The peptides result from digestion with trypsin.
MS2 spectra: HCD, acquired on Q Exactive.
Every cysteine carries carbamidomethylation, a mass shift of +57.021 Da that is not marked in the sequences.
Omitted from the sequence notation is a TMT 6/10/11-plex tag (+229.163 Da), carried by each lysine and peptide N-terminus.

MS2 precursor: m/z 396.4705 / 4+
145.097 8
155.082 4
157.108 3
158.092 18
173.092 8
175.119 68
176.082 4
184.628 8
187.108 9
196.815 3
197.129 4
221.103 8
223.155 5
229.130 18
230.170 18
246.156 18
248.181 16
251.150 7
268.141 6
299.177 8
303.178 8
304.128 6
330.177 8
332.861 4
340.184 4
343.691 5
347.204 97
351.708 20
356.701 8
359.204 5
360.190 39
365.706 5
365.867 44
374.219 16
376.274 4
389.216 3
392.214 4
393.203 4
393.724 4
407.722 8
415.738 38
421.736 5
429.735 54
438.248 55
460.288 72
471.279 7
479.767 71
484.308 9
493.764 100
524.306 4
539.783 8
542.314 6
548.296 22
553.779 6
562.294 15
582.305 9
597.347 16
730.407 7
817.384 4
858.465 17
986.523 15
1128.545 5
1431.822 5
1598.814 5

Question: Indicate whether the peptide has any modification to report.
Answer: No, there is none to report.

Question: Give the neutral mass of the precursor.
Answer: With 1.00728 as the proton mass, (m/z − 1.00728) × 4 = 1581.853 Da.

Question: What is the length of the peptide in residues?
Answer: Residue count: 11.

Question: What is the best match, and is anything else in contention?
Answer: RENTQQHITAR 0.99

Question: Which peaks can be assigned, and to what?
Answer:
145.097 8 int TA-CO
155.082 4 int TA-H2O
157.108 3 y(1)-H2O
158.092 18 y(1)-NH3
173.092 8 int TA
175.119 68 y(1)
176.082 4 unknown
184.628 8 unknown
187.108 9 unknown
196.815 3 unknown
197.129 4 unknown
221.103 8 unknown
223.155 5 int HI-CO
229.130 18 y(2)-NH3
230.170 18 intact tag
246.156 18 y(2)
248.181 16 unknown
251.150 7 int HI
268.141 6 unknown
299.177 8 y(5)(2+)
303.178 8 unknown
304.128 6 unknown
330.177 8 y(3)-NH3
332.861 4 unknown
340.184 4 unknown
343.691 5 unknown
347.204 97 y(3)
351.708 20 unknown
356.701 8 b(4)-H2O(2+)
359.204 5 unknown
360.190 39 unknown
365.706 5 b(4)(2+)
365.867 44 unknown
374.219 16 unknown
376.274 4 unknown
389.216 3 unknown
392.214 4 parent-NH3(4+)
393.203 4 unknown
393.724 4 unknown
407.722 8 unknown
415.738 38 unknown
421.736 5 unknown
429.735 54 b(5)(2+)
438.248 55 unknown
460.288 72 y(4)
471.279 7 unknown
479.767 71 unknown
484.308 9 unknown
493.764 100 b(6)(2+)
524.306 4 unknown
539.783 8 unknown
542.314 6 unknown
548.296 22 unknown
553.779 6 b(7)-NH3(2+)
562.294 15 b(7)(2+)
582.305 9 unknown
597.347 16 y(5)
730.407 7 b(4)
817.384 4 unknown
858.465 17 b(5)
986.523 15 b(6)
1128.545 5 unknown
1431.822 5 unknown
1598.814 5 unknown

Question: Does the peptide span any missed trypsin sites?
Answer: Cleavage did not occur after R1; the total is 1.

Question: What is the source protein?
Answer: Cathepsin G (CTSG, P08311), residues 82 to 92.

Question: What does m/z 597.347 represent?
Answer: m/z 597.347 corresponds to y(5), i.e. the last 5 residues (HITAR), charge 1+.

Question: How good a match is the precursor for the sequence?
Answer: The error is -0.6 ppm, given a calculated m/z of 396.4707.